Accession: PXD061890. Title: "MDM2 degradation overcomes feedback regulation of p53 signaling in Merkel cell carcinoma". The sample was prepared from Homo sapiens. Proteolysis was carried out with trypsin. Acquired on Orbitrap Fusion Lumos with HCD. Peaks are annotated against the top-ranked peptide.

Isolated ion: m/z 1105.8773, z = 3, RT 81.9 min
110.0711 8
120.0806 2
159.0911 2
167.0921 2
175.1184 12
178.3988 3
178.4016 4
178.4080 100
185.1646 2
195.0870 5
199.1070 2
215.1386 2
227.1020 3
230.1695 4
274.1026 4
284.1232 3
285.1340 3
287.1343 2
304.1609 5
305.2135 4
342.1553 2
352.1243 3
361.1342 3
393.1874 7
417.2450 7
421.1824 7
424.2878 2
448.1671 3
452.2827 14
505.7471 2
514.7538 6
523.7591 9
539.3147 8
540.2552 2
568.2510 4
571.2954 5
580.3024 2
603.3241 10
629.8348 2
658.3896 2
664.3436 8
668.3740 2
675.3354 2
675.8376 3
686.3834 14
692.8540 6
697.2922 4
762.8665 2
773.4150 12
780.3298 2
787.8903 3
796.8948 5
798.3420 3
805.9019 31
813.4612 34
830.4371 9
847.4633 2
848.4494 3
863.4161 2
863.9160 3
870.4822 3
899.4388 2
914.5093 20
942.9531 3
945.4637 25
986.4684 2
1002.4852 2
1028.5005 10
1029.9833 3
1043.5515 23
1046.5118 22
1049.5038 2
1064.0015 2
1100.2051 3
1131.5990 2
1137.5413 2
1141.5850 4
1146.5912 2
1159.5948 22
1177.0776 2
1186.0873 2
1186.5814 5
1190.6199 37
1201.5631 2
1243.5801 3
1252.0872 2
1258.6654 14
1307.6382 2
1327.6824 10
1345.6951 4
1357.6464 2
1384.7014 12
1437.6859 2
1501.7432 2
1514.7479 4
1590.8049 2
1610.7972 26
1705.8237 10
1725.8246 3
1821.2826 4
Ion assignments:
175.1184,y1 +R
304.1609,y2 +E
417.2450,y3 +I
603.3241,y4 +W
813.4612,y6 +PI
914.5093,y7 +T
1043.5515,y8 +E
1190.6199,y9 +F
1327.6824,y10 +H
664.3436,y10²⁺
1384.7014,y11 +G
692.8540,y11²⁺
1610.7972,y13 +PE
805.9019,y13²⁺
1725.8246,y14 +D
863.4161,y14²⁺
1186.0873,y21²⁺
452.2827,b1 +[TMTpro]-F
539.3147,b2 +S
686.3834,b3 +F
773.4150,b4 +S
830.4371,b5 +G
945.4637,b6 +N[Deamidated]
1046.5118,b7 +T
1159.5948,b8 +L
1258.6654,b9 +V
1345.6951,b10 +S
1590.8049,b13 +SSA
1705.8237,b14 +D
1201.5631,b20²⁺
1252.0872,b21²⁺ +T
287.1343,y2-NH3
796.8948,y13-H2O²⁺
1177.0776,y21-H2O²⁺
668.3740,b3-H2O
1028.5005,b7-H2O
1141.5850,b8-H2O
1501.7432,b12-H2O
424.2878,a1
658.3896,a3
1131.5990,a8
1100.2051,parent-NH3³⁺
167.0921,internal GH-CO
195.0870,internal GH
199.1070,internal TP
215.1386,internal TL
227.1020,internal PE
274.1026,internal GN[Deamidated]T
284.1232,internal ADP
285.1340,internal HF
342.1553,internal GHF
361.1342,internal SGN[Deamidated]T
421.1824,internal PEGH
568.2510,internal PEGHF
697.2922,internal PEGHFE
110.0711,H immonium
120.0806,F immonium
159.0911,W immonium
305.2135,cleaved tag
863.9160,y14²⁺ M+1
1186.5814,y21²⁺ M+1
Top hit: [TMTpro]-FSFSGN[Deamidated]TLVSSSADPEGHFETPIWIER
Assignment confidence: 0.99
Molecular formula: C144[13C]7H220N34[15N]2O48 | Theoretical neutral mass: 3314.6056 Da | Precursor error: +1.3 ppm | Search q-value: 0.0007 | Measured neutral mass: 3314.610 Da | Order taken from the database: S11-A13, P15-E16, P22-I23